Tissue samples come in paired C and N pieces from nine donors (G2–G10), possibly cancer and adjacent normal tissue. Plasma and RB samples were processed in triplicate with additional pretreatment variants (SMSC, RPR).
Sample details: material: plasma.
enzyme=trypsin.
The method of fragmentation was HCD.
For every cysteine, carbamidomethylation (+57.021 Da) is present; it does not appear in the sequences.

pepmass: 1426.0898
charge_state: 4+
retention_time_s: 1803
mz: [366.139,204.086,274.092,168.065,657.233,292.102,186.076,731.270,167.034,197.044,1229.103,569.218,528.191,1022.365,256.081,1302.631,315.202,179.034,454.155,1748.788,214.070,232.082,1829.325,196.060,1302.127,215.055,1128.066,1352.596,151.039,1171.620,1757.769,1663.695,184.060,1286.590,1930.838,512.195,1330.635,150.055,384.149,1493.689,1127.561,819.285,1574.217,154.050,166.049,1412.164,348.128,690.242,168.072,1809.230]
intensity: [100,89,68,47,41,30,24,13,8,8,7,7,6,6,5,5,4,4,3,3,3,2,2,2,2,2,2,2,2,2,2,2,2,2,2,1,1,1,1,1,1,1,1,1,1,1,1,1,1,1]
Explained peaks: none
Interpretation: no reliable match